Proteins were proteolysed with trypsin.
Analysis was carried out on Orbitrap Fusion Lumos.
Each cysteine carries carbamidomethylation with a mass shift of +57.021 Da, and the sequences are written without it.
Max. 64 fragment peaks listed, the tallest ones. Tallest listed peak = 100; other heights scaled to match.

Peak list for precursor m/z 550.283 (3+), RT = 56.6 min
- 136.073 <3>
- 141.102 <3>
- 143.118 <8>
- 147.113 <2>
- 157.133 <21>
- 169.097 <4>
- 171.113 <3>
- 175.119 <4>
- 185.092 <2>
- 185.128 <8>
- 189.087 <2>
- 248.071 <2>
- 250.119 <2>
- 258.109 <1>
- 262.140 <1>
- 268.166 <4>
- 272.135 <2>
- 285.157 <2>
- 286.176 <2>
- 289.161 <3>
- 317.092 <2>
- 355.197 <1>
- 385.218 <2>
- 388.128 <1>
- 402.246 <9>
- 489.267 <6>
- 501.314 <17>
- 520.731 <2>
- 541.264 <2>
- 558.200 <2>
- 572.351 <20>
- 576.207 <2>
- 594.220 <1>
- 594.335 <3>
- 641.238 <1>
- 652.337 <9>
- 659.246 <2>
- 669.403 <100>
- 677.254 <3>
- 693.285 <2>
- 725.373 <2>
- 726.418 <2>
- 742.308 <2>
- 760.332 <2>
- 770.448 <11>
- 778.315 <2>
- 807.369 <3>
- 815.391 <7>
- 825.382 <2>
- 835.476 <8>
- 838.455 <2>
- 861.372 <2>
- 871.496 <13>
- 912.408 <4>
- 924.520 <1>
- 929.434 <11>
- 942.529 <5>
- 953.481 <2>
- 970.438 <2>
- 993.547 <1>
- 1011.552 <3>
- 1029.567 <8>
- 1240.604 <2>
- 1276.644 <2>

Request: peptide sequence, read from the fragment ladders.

With m/z 550.283 and charge 3+, the precursor has a neutral mass of 1647.827 Da.

The y series goes from the C-terminus, and its starting value is water plus a proton (19.018):
y1 175.119: +156.101 = R
y2 289.161: +114.042 = N
y3 402.246: +113.085 = L/I
y4 501.314: +99.068 = V
y5 572.351: +71.037 = A
y6 669.403: +97.052 = P
y7 770.448: +101.045 = T
y8 871.496: +101.048 = T
y9 942.529: +71.033 = A
y10 1029.567: +87.038 = S
How far from the last y ion to MH+? 619.27 = an unassigned stretch

b-ion ladder, read starting at the N-terminus, from a single proton (1.007):
b2 185.128: +184.121 = a gap consistent with A + L/I
b3 286.176: +101.048 = T

Joining the ladders at b 286.176 and y 1029.567: 334.10 = an unassigned stretch

Putting the steps together: [gap 184.121]T[gap 334.10]SATTPAVLNR. This is not a full sequence. L stands for leucine or isoleucine, which have the same mass.

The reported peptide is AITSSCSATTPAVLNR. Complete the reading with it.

Gap 184.121 -> AI (184.121)
Gap 334.10 -> SSC(cam) (334.095)
Its calculated mass is 1647.825 Da, and the precursor gives 1647.827.

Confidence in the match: 99%
Peak annotations:
  141.102 internal PA-CO
  157.133 a(2)
  169.097 internal PA
  175.119 y(1)
  185.128 b(2)
  189.087 internal TS
  248.071 internal SC
  268.166 b(3)-H2O
  272.135 y(2)-NH3
  286.176 b(3)
  289.161 y(2)
  355.197 b(4)-H2O
  385.218 y(3)-NH3
  402.246 y(3)
  501.314 y(4)
  572.351 y(5)
  669.403 y(6)
  760.332 b(8)-H2O
  770.448 y(7)
  861.372 b(9)-H2O
  871.496 y(8)
  924.520 y(9)-H2O
  942.529 y(9)
  1011.552 y(10)-H2O
  1029.567 y(10)
Probably mixed in: GINYYGGIDK (2+, m/z 550.28): y(1) 147.113, b(2) 171.113, y(2) 262.140, b(3) 285.157, y(5) 489.267, y(7) 815.391, y(8) 929.434